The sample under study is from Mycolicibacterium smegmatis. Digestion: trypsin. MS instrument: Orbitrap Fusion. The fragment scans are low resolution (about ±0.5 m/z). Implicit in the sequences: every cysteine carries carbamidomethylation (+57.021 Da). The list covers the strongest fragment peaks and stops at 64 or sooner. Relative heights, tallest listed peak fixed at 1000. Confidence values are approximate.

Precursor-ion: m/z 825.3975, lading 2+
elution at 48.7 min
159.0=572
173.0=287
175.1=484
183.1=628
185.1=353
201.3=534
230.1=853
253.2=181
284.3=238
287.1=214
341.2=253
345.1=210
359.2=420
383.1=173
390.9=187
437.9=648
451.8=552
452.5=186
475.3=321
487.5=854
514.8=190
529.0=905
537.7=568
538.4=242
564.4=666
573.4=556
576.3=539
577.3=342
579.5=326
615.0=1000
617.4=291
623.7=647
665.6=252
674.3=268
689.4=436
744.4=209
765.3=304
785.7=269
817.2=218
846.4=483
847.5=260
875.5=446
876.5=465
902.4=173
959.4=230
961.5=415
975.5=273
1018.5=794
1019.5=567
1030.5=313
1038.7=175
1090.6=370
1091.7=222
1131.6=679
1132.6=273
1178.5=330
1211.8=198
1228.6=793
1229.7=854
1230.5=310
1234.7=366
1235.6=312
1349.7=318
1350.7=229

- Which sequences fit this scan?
  SAAADGSSQWITSAAAR - confident, 99%

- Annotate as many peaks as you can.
  230.1 = b_3, 576.3 = y_6, 175.1 = y_1, 875.5 = y_8, 689.4 = y_7, 961.5 = b_10, 1090.6 = y_10, 1234.7 = y_12, 475.3 = y_5, 1349.7 = y_13, 1235.6 = y_12 13C, 1350.7 = y_13 13C, 1091.7 = y_10 13C, 817.2 = parent-NH3^2

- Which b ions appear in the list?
  b3 and b10.